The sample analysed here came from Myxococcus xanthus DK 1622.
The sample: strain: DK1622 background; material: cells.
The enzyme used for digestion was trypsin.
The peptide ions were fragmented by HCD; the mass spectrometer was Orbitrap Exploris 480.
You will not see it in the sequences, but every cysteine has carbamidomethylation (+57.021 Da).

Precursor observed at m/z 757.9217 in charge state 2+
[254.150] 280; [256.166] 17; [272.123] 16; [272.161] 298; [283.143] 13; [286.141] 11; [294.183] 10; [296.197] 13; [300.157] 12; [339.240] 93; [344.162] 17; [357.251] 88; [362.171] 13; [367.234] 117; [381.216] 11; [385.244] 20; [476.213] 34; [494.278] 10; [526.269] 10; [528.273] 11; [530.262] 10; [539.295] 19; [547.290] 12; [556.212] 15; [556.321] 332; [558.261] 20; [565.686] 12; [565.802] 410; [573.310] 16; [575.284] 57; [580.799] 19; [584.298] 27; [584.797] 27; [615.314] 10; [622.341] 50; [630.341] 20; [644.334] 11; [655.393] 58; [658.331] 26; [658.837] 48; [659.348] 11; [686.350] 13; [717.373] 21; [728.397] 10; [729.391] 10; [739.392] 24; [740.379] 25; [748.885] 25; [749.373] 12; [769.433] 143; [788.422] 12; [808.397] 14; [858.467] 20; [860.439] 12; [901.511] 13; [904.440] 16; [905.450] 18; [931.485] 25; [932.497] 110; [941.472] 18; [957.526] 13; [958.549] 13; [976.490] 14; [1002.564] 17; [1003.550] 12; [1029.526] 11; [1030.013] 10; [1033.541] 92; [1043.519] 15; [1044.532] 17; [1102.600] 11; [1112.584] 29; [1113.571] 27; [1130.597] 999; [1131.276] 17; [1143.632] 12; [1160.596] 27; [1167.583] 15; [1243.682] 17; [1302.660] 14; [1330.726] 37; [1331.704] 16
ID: LASLPTYNVPANVR
Certainty: secure, 99%
Modifications: none
Formula: C68H111N19O20
Calculated monoisotopic mass: 1513.8253 Da
Precursor mass error: +2.4 ppm
Intensity explained: 76%
Bond coverage: 7 of 13
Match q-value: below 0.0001
Precursor neutral mass: 1513.829 Da
Order not fixed by the main ion series: L1-S3, P10-R14
Fragment matches: y5 556.321 | y6 655.393 | y7 769.433 | y8 932.497 | y9 1033.541 | y10 1130.597 | y10²⁺ 565.802 | y11 1243.682 | y11²⁺ 622.341 | b3 272.161 | b4 385.244 | y5-NH3 539.295 | y10-H2O 1112.584 | y10-NH3 1113.571 | b3-H2O 254.150 | b4-H2O 367.234 | b7-H2O 728.397 | a4 357.251 | PAN internal 283.143 | PTY-H2O internal 344.162 | PTY internal 362.171 | PTYN internal 476.213 | PTYNV internal 575.284